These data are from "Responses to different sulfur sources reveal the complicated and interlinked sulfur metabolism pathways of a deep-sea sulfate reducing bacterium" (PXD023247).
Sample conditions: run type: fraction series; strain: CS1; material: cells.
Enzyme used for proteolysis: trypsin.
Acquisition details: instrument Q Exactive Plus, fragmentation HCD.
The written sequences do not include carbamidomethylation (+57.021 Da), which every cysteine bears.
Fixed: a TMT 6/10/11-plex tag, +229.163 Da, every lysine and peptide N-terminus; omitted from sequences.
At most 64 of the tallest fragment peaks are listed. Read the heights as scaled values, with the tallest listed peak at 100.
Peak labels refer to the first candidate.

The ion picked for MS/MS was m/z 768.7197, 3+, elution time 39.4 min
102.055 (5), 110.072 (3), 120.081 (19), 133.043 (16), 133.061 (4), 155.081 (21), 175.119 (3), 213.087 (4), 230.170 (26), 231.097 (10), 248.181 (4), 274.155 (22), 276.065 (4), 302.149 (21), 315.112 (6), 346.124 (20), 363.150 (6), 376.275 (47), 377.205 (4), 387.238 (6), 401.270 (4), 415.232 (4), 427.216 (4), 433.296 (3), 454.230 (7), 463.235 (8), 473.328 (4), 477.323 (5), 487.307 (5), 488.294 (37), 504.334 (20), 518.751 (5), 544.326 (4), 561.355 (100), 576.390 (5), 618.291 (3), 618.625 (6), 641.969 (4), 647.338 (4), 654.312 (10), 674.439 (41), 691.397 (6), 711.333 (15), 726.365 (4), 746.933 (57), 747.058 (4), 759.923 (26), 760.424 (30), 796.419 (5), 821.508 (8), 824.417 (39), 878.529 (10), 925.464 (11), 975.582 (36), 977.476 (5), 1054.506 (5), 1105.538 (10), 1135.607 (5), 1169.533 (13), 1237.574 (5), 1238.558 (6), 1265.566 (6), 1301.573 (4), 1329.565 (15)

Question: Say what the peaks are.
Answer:
y1	376.275
y2	504.334
y3	561.355
y4	674.439
y5	821.508
y6	878.529
y7	975.582
y7^2+	488.294
y8	1135.607
b1	377.205
b4	654.312
b5	711.333
b6	824.417
b7	925.464
b8	1054.506
b9	1169.533
b10	1329.565
y2-NH3	487.307
y3-NH3	544.326
b5-CH4SO	647.338
b6-CH4SO	760.424
b9-CH4SO	1105.538
b10-CH4SO	1265.566
a6	796.419
a10	1301.573
internal-PG	155.081
internal-TE-H2O	213.087
internal-TE	231.097
internal-DC	276.065
internal-PGF	302.149
internal-CPG	315.112
internal-TED	346.124
internal-PGFL	415.232
imm E	102.055
imm F	120.081
imm C(cam)	133.043
cleaved tag	230.170

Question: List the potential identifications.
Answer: M[+15.9949]GGYGITEDCPGFLGQK
Estimated confidence: 99%
Alternative assignments: none close

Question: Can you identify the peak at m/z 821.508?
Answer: For m/z 821.508, the assignment is y5: the last 5 residues (FLGQK), charge 1+.

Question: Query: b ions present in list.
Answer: b1, b4, b5, b6, b7, b8, b9 and b10.